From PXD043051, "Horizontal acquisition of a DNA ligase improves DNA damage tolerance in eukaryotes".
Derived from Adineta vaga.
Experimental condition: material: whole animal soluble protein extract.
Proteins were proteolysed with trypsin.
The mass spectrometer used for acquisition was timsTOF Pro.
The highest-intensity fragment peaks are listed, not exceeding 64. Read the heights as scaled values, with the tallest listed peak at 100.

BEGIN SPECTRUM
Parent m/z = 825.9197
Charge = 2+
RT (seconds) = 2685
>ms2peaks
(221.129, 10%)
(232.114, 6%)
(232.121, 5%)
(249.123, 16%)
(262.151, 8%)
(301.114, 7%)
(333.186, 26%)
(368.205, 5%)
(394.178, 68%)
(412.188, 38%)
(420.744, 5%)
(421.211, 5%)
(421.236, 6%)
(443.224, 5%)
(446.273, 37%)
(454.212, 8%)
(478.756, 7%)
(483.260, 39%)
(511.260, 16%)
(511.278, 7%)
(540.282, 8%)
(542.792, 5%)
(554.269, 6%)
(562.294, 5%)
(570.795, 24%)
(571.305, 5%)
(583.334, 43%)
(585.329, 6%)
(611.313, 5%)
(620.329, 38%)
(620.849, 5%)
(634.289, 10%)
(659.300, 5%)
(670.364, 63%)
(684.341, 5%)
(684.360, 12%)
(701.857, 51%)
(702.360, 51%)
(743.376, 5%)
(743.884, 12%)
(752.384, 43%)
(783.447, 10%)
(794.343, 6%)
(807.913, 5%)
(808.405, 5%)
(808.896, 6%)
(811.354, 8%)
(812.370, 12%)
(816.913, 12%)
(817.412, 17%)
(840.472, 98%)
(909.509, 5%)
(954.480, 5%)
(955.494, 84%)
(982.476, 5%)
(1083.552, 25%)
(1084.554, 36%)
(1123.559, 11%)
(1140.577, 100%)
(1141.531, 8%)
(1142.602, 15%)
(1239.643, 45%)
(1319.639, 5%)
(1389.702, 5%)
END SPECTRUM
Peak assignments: y2 +SR = 262.151; y3 +A = 333.186; y4 +I = 446.273; y5 +H = 583.334; y6 +S = 670.364; y7 +L = 783.447; y8 +G = 840.472; y8^2 = 420.744; y9 +D = 955.494; y10 +Q = 1083.552; y11 +G = 1140.577; y11^2 = 570.795; y12 +V = 1239.643; y12^2 = 620.329; y13^2 +Y = 701.857; y14^2 +T = 752.384; b2 +FT = 249.123; b3 +Y = 412.188; b4 +V = 511.260; b7 +GQD = 811.354; b13 = 1389.702; y11-NH3 = 1123.559; y12-H2O^2 = 611.313; y14-H2O^2 = 743.376; b3-H2O = 394.178; b7-NH3 = 794.343; a2 = 221.129; a4 = 483.260; parent-H2O^2 = 816.913; parent-NH3^2 = 817.412; int(GQD) = 301.114; int(TYVG) = 421.211; y13^2 isotope = 702.360
Best match: FTYVGQDGLSHIASR
Match confidence: 0.99
Calculated mass: 1649.8162 Da | Share of listed intensity explained: 81% | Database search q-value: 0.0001